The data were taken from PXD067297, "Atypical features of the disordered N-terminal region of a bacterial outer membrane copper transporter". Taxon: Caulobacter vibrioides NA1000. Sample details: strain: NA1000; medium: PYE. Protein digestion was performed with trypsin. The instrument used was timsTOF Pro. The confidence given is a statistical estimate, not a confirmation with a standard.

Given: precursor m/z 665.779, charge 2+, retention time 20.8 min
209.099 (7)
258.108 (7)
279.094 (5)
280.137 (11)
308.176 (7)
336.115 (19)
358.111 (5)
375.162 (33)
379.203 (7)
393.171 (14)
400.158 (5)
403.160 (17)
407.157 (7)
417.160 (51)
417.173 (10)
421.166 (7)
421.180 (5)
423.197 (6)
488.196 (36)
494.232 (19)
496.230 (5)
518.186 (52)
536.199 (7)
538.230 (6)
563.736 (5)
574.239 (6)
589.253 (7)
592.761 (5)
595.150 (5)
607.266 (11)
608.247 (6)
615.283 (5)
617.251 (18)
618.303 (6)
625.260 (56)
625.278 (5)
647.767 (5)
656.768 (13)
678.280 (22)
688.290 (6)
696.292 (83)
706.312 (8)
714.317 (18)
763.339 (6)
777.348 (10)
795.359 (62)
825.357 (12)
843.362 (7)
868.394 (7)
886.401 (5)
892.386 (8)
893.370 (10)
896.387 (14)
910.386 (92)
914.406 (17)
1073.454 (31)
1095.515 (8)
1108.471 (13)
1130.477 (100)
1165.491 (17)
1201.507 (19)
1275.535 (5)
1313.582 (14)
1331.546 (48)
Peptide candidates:
  EAGYDVAHAPDGE - 99%
Calculated mass: 1329.5473 Da
Matched intensity: 72%
Cleavages seen: 10 of 12
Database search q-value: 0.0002
Residues the ladder does not order: P10-D11, G12-E13
Peak identities: 258.108 -> b3, 280.137 -> int. AHA, 403.160 -> b4-H2O, 407.157 -> int. AGYD, 417.160 -> y4, 421.166 -> b4, 421.180 -> int. HAPD, 423.197 -> int. DVAH, 488.196 -> y5, 518.186 -> b5-H2O, 536.199 -> b5, 563.736 -> b11++, 617.251 -> b6-H2O, 625.260 -> y6, 656.768 -> precursor-H2O++, 678.280 -> y7-H2O, 688.290 -> b7-H2O, 696.292 -> y7, 706.312 -> b7, 777.348 -> y8-H2O, 795.359 -> y8, 825.357 -> b8-H2O, 843.362 -> b8, 886.401 -> a9, 892.386 -> y9-H2O, 896.387 -> b9-H2O, 910.386 -> y9, 914.406 -> b9, 1073.454 -> y10, 1108.471 -> b11-H2O, 1130.477 -> y11, 1165.491 -> b12-H2O, 1201.507 -> y12